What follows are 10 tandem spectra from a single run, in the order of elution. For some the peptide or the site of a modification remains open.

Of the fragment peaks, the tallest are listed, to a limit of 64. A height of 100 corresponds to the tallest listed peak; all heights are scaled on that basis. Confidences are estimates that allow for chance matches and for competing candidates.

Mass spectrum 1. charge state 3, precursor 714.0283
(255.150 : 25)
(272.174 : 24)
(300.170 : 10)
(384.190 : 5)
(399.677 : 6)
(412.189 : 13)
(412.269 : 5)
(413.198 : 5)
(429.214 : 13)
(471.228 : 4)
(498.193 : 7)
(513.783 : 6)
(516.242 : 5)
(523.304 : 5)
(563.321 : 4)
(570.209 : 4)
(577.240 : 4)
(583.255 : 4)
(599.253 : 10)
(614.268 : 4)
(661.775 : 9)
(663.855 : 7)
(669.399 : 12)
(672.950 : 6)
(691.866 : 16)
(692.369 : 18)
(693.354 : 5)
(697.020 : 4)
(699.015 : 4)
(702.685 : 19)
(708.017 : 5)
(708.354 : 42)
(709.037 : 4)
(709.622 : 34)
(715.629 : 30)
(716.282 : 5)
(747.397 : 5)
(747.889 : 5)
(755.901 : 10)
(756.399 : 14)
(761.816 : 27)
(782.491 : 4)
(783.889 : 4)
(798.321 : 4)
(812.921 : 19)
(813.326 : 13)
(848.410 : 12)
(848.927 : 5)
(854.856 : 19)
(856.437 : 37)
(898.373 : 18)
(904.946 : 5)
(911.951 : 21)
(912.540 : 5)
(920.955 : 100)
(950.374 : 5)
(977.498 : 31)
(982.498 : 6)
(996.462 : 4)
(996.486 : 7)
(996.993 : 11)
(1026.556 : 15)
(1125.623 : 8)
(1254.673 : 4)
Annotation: -
Proposed peptide: none found
Measured neutral mass: 2139.063 Da

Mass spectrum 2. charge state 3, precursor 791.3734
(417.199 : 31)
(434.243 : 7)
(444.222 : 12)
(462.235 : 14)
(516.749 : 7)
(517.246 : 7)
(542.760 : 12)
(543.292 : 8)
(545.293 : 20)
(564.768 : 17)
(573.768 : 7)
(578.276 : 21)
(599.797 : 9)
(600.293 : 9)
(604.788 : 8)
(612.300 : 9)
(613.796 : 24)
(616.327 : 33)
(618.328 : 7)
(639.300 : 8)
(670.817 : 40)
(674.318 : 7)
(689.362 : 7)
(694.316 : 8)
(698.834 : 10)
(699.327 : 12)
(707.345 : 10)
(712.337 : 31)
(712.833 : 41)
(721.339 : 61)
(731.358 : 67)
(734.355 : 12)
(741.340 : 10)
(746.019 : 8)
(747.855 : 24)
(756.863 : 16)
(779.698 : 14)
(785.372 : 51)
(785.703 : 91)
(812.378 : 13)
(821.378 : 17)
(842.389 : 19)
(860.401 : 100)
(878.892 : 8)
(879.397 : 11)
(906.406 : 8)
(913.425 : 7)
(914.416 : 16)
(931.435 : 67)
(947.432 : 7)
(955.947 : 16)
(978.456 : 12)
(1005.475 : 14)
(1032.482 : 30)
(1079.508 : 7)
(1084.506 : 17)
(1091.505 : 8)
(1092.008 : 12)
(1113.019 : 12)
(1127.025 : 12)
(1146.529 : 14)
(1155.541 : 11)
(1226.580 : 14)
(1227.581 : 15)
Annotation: 417.199: y4; 545.293: y5 +K; 616.327: y6 +A; 731.358: y7 +D; 860.401: y8 +E; 931.435: y9 +A; 1032.482: y10 +T; 516.749: y10²⁺; 1146.529: y11 +N; 573.768: y11²⁺; 906.406: y17²⁺; 955.947: y18²⁺ +V; 1005.475: y19²⁺ +V; 1113.019: y22²⁺ +GGT; 462.235: b5; 689.362: b7 +VQ; 1084.506: b10 +HEE; 542.760: b10²⁺; 1155.541: b11 +A; 578.276: b11²⁺; 1226.580: b12 +A; 613.796: b12²⁺; 670.817: b13²⁺ +N; 721.339: b14²⁺ +T; 756.863: b15²⁺ +A; 821.378: b16²⁺ +E; 878.892: b17²⁺ +D; 914.416: b18²⁺ +A; 978.456: b19²⁺ +K; 1091.505: b21²⁺ +PT[+27.9949]; 1127.025: b22²⁺ +A; 913.425: y9-H2O; 564.768: y11-H2O²⁺; 947.432: y18-NH3²⁺; 444.222: b5-H2O; 543.292: b6-H2O; 604.788: b12-H2O²⁺; 712.337: b14-H2O²⁺; 712.833: b14-NH3²⁺; 747.855: b15-H2O²⁺; 812.378: b16-H2O²⁺; 434.243: a5; 785.372: parent-H2O³⁺; 785.703: parent-NH3³⁺; 517.246: y10²⁺ iso1; 879.397: b17²⁺ iso1; 1092.008: b21²⁺ iso1; 1227.581: b12 iso1
Proposed peptide: FGGTVVQHEEAANTAEDAKPT[+27.9949]AT
Conf.: 0.85
Measured neutral mass: 2371.098 Da

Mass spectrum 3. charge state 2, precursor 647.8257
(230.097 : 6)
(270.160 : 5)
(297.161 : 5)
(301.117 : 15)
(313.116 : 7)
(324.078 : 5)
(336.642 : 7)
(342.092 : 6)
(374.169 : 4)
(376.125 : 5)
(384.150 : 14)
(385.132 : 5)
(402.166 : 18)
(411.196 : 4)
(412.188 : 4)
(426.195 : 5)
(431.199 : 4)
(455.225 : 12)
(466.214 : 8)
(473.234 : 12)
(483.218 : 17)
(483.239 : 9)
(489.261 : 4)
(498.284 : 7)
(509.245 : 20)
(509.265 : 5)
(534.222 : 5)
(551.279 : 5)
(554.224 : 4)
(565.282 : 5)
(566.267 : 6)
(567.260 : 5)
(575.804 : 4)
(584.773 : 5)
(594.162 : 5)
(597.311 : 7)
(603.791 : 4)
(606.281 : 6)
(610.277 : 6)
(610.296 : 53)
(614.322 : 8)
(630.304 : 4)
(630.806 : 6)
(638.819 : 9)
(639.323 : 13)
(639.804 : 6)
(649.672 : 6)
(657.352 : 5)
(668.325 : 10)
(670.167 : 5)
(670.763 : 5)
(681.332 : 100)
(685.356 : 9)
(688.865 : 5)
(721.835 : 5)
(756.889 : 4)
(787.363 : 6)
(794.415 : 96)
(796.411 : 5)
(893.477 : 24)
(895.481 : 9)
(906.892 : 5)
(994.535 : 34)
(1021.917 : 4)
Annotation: 509.245: y5; 610.296: y6 +T; 681.332: y7 +A; 794.415: y8 +L; 893.477: y9 +V; 994.535: y10 +T; 301.117: b3 +AN[+0.9840]N; 402.166: b4 +T; 614.322: b6 +VL; 685.356: b7 +A; 489.261: y10-NH3²⁺; 603.791: y12-NH3²⁺; 384.150: b4-H2O; 385.132: b4-NH3; 483.218: b5-H2O; 668.325: b7-NH3; 374.169: a4; 638.819: parent-H2O²⁺; 639.323: parent-H2O²⁺ iso1
Proposed peptide: AN[+0.9840]NTVLATGGYGR
Conf.: 0.65
Competing matches: ANN[+0.9840]TVLATGGYGR - 0.30
Measured neutral mass: 1293.637 Da

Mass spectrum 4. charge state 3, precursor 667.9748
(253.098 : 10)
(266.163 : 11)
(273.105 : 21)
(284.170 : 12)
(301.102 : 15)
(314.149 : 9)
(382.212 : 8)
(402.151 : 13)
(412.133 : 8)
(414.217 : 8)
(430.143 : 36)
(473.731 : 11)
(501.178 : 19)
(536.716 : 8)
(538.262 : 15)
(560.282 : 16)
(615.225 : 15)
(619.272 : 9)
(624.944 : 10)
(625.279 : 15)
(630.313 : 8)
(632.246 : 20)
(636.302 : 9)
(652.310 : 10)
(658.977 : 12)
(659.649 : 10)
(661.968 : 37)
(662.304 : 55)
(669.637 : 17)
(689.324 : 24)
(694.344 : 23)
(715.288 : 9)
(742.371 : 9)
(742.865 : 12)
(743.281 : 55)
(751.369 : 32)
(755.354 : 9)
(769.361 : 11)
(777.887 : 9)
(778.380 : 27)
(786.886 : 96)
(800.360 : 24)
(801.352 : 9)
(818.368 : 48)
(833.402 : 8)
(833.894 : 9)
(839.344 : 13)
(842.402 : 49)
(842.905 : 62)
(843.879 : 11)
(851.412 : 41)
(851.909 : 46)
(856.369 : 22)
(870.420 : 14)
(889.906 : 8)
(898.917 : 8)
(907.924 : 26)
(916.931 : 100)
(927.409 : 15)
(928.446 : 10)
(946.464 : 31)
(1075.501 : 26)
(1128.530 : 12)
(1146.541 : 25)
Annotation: -
Proposed peptide: no confident match
Measured neutral mass: 2000.903 Da

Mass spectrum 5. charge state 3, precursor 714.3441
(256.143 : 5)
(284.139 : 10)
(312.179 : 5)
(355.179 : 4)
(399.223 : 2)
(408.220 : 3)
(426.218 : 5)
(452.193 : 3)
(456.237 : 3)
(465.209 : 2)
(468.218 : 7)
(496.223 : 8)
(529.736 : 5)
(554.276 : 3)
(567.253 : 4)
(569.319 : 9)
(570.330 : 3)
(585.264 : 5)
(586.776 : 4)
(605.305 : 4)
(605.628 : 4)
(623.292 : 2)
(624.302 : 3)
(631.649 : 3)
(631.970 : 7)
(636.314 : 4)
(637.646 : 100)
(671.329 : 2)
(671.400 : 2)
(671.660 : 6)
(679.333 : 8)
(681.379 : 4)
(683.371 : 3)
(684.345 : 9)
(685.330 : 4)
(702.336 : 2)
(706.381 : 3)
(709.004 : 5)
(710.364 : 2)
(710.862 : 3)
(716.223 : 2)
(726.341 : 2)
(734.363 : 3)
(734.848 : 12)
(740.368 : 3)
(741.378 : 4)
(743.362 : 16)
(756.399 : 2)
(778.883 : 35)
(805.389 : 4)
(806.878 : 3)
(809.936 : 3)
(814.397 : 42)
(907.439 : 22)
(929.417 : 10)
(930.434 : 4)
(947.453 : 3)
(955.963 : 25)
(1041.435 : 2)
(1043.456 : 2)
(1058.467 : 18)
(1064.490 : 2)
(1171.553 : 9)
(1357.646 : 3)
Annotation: -
Proposed peptide: unidentified
Measured neutral mass: 2140.010 Da

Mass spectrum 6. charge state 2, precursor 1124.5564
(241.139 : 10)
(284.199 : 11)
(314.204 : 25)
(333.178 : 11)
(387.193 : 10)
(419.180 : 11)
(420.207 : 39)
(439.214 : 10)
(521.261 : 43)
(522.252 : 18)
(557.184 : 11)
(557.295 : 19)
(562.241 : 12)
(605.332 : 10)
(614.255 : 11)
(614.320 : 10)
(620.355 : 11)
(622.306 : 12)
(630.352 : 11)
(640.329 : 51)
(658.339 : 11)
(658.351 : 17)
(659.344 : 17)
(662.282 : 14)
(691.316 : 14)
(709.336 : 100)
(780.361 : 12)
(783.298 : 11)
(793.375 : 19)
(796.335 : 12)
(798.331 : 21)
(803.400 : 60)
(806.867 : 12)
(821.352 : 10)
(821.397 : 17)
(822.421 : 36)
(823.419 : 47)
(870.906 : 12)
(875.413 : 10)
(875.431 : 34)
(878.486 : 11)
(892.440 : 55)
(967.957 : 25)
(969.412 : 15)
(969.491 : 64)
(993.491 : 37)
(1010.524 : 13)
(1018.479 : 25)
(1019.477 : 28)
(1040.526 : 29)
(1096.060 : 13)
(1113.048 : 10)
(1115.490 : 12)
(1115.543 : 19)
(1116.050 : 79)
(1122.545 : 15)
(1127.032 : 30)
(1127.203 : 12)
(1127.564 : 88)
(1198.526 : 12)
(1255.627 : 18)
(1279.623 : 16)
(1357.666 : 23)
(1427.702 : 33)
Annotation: -
Proposed peptide: no confident match
Measured neutral mass: 2247.098 Da

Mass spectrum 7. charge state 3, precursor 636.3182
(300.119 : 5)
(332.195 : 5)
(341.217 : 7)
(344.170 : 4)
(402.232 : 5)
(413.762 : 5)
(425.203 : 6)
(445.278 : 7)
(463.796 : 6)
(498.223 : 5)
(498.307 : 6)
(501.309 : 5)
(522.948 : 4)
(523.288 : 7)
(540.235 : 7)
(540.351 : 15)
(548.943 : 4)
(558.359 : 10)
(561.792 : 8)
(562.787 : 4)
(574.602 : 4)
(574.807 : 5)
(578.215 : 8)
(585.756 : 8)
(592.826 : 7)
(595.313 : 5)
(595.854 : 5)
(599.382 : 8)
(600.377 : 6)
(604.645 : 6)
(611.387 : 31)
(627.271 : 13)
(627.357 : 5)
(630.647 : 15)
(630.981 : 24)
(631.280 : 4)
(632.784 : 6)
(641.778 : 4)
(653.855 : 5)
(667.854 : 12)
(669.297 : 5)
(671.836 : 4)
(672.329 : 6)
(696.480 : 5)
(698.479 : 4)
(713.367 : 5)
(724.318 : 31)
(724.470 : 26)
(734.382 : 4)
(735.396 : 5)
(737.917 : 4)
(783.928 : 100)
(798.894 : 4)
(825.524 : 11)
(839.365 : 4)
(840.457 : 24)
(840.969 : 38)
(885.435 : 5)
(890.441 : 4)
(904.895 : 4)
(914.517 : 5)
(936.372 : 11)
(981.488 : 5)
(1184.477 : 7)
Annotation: 425.203: y3 +YDK; 540.235: y4 +D; 627.271: y5 +S; 724.318: y6 +P; 540.351: b5; 611.387: b6 +A; 724.470: b7 +L; 825.524: b8 +T; 696.480: a7; 630.647: parent-NH3³⁺; 300.119: int PSD; 578.215: int PSDYD; 630.981: parent-NH3³⁺ iso1
Proposed peptide: KQGLLALTFD[-18.0106]NPSDYDK
Conf.: 0.60
Competing matches: KQGLLALT[-18.0106]FDNPSDYDK - 0.25
Measured neutral mass: 1905.933 Da

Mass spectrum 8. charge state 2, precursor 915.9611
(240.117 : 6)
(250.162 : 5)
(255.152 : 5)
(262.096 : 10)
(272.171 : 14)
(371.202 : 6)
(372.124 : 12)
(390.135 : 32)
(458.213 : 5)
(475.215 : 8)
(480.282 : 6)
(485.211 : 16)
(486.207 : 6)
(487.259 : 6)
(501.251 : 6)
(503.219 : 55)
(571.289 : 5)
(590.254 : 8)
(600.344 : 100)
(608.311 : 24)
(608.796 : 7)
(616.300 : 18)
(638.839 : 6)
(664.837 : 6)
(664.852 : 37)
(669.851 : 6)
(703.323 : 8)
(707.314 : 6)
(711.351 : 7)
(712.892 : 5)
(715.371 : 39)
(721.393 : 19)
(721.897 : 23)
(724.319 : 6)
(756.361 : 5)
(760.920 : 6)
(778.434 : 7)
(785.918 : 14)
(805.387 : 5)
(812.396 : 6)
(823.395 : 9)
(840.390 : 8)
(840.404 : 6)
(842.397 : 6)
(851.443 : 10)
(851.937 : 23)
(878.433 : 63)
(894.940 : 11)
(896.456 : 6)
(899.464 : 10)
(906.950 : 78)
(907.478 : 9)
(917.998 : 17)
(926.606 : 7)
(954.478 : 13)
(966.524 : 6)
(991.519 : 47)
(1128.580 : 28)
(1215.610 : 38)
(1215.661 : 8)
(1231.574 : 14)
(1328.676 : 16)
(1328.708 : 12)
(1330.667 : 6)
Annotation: 272.171: y2 +PR; 715.371: y6; 878.433: y7 +Y; 991.519: y8 +L; 1128.580: y9 +H; 1215.610: y10 +S; 608.311: y10²⁺; 1328.708: y11 +L; 664.852: y11²⁺; 721.393: y12²⁺ +I; 785.918: y13²⁺ +E; 851.443: y14²⁺ +M; 390.135: b3 +EME; 503.219: b4 +I; 616.300: b5 +L; 703.323: b6 +S; 840.390: b7 +H; 487.259: y8-H2O²⁺; 372.124: b3-H2O; 485.211: b4-H2O; 812.396: a7; 906.950: parent-H2O²⁺; 721.897: y12²⁺ iso1
Proposed peptide: EMEILSHLYD[+14.0157]SNIPR
Conf.: 0.25
Competing matches: EMEILSHLYDSNIPR[+14.0157] - 0.15
Measured neutral mass: 1829.908 Da

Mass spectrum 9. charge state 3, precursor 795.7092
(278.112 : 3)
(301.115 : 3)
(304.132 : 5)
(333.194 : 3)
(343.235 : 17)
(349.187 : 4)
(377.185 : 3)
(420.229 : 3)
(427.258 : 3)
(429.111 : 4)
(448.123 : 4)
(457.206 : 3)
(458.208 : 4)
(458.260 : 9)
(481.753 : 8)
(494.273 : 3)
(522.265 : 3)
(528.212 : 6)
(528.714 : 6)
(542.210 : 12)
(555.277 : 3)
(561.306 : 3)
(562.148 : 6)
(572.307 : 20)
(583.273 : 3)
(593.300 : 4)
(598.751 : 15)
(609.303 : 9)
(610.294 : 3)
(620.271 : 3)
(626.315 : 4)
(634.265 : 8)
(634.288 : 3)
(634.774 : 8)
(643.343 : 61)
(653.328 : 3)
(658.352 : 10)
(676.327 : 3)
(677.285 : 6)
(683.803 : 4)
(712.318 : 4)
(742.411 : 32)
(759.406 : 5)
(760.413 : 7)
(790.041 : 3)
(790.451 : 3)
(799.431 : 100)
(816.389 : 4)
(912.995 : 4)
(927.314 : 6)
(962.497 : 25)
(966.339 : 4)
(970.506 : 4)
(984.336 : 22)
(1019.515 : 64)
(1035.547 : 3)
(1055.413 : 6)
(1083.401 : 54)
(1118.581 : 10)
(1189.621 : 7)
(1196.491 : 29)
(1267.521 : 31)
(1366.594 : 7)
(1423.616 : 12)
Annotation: 343.235: y3 +PVK; 458.260: y4 +D; 572.307: y5 +N; 643.343: y6 +A; 742.411: y7 +V; 799.431: y8 +G; 962.497: y9 +Y; 481.753: y9²⁺; 1019.515: y10 +G; 1118.581: y11 +V; 1189.621: y12 +A; 562.148: b5; 927.314: b8 +LDH; 984.336: b9 +G; 1083.401: b10 +V; 542.210: b10²⁺; 1196.491: b11 +L; 598.751: b11²⁺; 1267.521: b12 +A; 634.265: b12²⁺; 1366.594: b13 +V; 683.803: b13²⁺; 1423.616: b14 +G; 712.318: b14²⁺; 555.277: y5-NH3; 626.315: y6-NH3; 429.111: b4-H2O; 966.339: b9-H2O; 1055.413: a10; 790.041: parent-NH3³⁺; 278.112: int GYG; 301.115: int AND; 377.185: int VGYG
Proposed peptide: C[+39.9949]SSEDLDHGVLAVGYGVANDPVK
Conf.: 0.70
Measured neutral mass: 2384.106 Da

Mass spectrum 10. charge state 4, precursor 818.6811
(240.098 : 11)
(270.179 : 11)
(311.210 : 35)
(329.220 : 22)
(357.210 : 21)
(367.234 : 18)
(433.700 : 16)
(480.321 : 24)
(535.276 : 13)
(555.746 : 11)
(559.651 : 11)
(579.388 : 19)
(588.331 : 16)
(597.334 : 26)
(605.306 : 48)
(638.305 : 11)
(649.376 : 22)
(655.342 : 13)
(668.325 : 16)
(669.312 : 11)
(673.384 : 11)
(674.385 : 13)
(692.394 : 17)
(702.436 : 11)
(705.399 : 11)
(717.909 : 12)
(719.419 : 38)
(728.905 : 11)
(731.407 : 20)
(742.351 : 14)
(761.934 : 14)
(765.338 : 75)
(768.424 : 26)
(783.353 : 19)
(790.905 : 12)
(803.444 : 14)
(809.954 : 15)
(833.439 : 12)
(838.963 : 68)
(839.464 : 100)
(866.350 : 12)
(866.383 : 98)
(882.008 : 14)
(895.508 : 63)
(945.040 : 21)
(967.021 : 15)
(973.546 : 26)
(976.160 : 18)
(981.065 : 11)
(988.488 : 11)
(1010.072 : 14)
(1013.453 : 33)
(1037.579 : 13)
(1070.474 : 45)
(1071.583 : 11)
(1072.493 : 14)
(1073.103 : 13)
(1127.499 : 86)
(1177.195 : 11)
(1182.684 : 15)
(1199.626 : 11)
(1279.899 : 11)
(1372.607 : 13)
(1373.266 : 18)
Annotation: 605.306: y5; 765.338: y6 +C[+57.0215]; 866.383: y7 +T; 433.700: y7²⁺; 1013.453: y8 +F; 1070.474: y9 +G; 1127.499: y10 +G; 945.040: b17²⁺; 973.546: b18²⁺ +G; 649.376: b18³⁺; 1037.579: b20²⁺ +AG; 1073.103: b21²⁺ +A; 555.746: y10-NH3²⁺; 270.179: int VVA; 367.234: int PVVA; 480.321: int PVVAI
Proposed peptide: KIPDDLEIEDKPVVAIIGAGAGGFTC[+57.0215]ADMLR
Conf.: 0.90
Measured neutral mass: 3270.695 Da

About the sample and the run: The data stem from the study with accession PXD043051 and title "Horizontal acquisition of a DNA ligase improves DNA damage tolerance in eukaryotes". Sample source (organism): Adineta vaga. The sample: material: whole animal soluble protein extract. The enzyme used for digestion was trypsin. Instrument for these spectra: timsTOF Pro.